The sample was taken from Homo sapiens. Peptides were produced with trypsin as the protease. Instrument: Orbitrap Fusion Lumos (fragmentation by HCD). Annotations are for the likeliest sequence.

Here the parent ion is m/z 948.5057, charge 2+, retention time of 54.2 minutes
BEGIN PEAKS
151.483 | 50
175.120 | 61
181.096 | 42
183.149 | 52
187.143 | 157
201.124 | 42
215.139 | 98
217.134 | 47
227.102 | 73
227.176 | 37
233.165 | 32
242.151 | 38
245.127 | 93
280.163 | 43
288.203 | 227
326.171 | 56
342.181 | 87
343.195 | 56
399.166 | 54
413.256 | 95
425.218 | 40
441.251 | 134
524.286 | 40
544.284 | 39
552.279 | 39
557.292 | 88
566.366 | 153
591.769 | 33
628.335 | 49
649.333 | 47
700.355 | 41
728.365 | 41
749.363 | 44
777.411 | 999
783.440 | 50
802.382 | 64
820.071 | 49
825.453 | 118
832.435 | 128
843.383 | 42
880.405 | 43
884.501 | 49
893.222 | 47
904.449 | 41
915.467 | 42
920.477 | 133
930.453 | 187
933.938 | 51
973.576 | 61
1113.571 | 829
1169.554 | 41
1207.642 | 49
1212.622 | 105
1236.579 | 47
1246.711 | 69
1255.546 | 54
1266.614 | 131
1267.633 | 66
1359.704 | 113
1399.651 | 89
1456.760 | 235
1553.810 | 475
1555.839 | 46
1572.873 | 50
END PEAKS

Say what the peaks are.
175.12 is y1, 288.20 is y2, 628.34 is y6, 802.38 is y7, 915.47 is y8, 1113.57 is y10, 557.29 is y10++, 1212.62 is y11, 1359.70 is y12, 1456.76 is y13, 1553.81 is y14, 777.41 is y14++, 215.14 is b2, 343.20 is b3, 783.44 is b7, 832.44 is y15-H2O++, 326.17 is b3-NH3, 187.14 is a2, 217.13 is PF-CO internal, 242.15 is IQ internal, 245.13 is PF internal, 342.18 is PPF internal, 441.25 is PPFV internal

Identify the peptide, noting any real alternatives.
TIQPPFVPTLC[Propionamide]GPADLR
Chance of being right: 0.90
Competing matches: none

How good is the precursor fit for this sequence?
We calculate m/z 948.5060, so the error is -0.3 ppm.

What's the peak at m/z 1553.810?
At m/z 1553.810: y14, corresponding to the last 14 residues (PPFVPTLCGPADLR), charge 1+.